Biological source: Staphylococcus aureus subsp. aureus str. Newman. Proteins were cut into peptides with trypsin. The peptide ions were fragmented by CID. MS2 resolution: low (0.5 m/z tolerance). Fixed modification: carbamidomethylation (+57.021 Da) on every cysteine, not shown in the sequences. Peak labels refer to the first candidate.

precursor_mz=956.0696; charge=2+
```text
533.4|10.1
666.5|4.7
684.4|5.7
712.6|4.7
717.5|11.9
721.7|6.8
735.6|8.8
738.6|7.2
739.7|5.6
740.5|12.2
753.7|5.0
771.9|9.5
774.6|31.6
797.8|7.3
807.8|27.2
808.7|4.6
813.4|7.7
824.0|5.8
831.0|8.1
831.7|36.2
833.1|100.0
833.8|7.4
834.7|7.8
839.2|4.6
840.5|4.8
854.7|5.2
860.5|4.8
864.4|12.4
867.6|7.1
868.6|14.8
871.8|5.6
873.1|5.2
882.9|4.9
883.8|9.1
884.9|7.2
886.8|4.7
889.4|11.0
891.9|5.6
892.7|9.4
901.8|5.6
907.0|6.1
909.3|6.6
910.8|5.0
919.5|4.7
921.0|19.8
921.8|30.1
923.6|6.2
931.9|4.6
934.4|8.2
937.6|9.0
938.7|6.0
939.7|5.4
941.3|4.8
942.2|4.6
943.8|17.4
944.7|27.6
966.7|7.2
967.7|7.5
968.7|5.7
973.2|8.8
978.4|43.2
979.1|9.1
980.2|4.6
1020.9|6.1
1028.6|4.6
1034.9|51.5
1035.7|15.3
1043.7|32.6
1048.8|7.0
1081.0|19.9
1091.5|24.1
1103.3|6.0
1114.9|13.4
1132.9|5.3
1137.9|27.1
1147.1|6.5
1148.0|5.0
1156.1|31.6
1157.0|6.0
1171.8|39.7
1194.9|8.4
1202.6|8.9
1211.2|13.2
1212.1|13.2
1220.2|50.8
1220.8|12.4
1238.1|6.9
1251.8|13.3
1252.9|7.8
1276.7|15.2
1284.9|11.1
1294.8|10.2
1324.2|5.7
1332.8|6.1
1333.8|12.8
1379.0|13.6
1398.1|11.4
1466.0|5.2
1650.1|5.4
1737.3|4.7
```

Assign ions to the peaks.
533.4 y5, 717.5 y7, 774.6 y8, 831.7 y9, 944.7 y10, 1043.7 y11, 1114.9 y12, 1171.8 y13, 1284.9 y14, 1398.1 y15, 833.1 y18(2+), 882.9 y19(2+), 740.5 b7, 797.8 b8, 868.6 b9, 967.7 b10, 1081.0 b11, 1137.9 b12, 1194.9 b13, 1379.0 b15, 1466.0 b16, 1650.1 b18, 712.6 a7, 968.7 b10 iso1

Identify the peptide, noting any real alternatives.
FVPGILIGAVIGGAISLADK [very high, 99%]

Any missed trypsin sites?
No.

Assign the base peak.
The peak at m/z 833.1 is assigned to y18(2+), which represents the last 18 residues (PGILIGAVIGGAISLADK), charge 2+.

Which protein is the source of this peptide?
Uncharacterized protein (NWMN_1820, A0A0H3KHI4), residues 5 to 24.

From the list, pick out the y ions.
y5, y7, y8, y9, y10, y11, y12, y13, y14, y15, y18 and y19.